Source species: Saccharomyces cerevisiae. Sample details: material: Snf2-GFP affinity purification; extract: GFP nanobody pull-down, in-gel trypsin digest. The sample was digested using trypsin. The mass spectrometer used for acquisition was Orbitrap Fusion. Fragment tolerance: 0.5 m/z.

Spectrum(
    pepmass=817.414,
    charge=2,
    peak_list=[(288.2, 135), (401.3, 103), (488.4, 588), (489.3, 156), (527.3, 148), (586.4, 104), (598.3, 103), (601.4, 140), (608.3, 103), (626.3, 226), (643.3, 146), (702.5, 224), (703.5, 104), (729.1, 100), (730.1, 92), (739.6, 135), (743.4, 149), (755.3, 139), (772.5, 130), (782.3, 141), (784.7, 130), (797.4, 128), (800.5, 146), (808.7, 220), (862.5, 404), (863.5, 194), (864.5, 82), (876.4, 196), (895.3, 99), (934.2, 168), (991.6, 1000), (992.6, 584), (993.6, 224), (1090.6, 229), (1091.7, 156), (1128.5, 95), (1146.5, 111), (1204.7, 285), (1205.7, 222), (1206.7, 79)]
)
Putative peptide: VGSE(cam)NVEC(cam)TISILR
Probability correct: 0.65
Could also be: (cam)-VGSENVEC(cam)TISILR (0.05)
Precursor neutral mass: 1632.813 Da
Assignments (top candidate): 991.6 -> y8, 488.4 -> y4, 992.6 -> y8 13C, 862.5 -> y7, 1204.7 -> y10, 1090.6 -> y9, 626.3 -> b6-NH3, 702.5 -> y6, 1205.7 -> y10 13C, 808.7 -> precursor-H2O^2+, 863.5 -> y7 13C, 1091.7 -> y9 13C, 489.3 -> y4 13C, 527.3 -> b5-NH3, 643.3 -> b6, 601.4 -> y5, 755.3 -> b7-NH3, 288.2 -> y2, 739.6 -> y12^2+, 772.5 -> b7, 1146.5 -> b10, 703.5 -> y6 13C, 401.3 -> y3, 1128.5 -> b10-H2O